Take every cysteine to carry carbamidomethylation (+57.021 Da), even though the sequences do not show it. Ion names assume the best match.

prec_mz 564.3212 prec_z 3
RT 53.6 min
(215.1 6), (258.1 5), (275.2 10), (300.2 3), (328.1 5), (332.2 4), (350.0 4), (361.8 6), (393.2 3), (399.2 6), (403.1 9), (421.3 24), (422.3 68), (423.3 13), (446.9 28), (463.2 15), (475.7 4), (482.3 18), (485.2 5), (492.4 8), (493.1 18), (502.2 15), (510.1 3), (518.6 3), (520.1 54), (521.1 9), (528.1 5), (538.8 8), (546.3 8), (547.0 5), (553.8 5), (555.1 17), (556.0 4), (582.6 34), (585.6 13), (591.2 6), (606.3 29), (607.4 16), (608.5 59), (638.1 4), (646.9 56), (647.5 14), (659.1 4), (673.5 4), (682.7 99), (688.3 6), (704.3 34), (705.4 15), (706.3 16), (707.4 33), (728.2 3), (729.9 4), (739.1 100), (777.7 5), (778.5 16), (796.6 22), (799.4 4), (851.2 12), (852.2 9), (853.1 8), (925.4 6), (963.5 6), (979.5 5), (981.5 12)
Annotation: 739.1 (y14++) | 682.7 (y13++) | 646.9 (y12++) | 582.6 (y11++) | 446.9 (y8++) | 796.6 (y15++) | 493.1 (y14+++) | 482.3 (y9++) | 585.6 (y5) | 538.8 (y10++) | 963.5 (y9) | 215.1 (b2) | 399.2 (b4) | 361.8 (y6++) | 328.1 (b3) | 528.1 (b5) | 553.8 (b11++) | 799.4 (b8) | 300.2 (a3)
Top candidate: VDIAESLAGLHPSLLR
Estimated probability: 99%
Molecular formula: C75H127N21O23; Theoretical neutral mass: 1689.9414 Da; Precursor error: +0.2 ppm; Backbone bonds with an ion: 10 of 15; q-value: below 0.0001; Neutral mass: 1689.942 Da

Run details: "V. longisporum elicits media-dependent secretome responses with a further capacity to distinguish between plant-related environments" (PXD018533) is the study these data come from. Taxonomy: Verticillium longisporum. Proteolysis: trypsin. MS instrument: LTQ Orbitrap Velos | fragmentation: CID. Expect fragment mass errors of up to 0.5 m/z.